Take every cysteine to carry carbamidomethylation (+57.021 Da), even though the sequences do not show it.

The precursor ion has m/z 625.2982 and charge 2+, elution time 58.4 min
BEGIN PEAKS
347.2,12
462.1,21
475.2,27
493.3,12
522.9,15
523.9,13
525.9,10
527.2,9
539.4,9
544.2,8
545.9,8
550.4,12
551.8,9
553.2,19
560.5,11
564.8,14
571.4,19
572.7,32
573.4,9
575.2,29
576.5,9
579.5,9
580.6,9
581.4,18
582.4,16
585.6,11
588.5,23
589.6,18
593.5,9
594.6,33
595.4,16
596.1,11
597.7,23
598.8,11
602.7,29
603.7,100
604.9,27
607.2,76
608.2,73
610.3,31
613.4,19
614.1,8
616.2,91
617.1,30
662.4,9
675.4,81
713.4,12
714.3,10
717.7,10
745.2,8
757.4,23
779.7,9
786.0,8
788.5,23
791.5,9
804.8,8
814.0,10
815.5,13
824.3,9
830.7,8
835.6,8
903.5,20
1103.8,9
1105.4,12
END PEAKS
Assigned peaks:
prec-H2O^2+ 616.2
y6 675.4
b5 575.2
y4 475.2
y7 788.5
y5 588.5
b7-H2O 757.4
b4 462.1
y8 or b8 903.5
b3 or y3 347.2
y10 1105.4
b6 662.4
Interpretation: [Carbamyl]-TSDDISIQAEK
Reliability: good
Mods: carbamylation on the N-terminus
Formula: C50H84N14O23
Monoisotopic mass: 1248.5834 Da
Precursor mass error: -1.2 ppm
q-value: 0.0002
From protein: Dihydrolipoyl dehydrogenase (bfmBC, P54533)
Position in protein: 253-263
Precursor neutral mass: 1248.582 Da

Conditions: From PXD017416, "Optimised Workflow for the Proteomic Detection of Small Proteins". organism=Bacillus subtilis subsp. subtilis str. 168. Conditions of this sample: strain: 168 trp+; material: cells; extract: Lys-C digest; method: LTQ Orbitrap Elite, CID. Fragmentation was carried out by CID. Fragment m/z values are accurate only to about 0.5.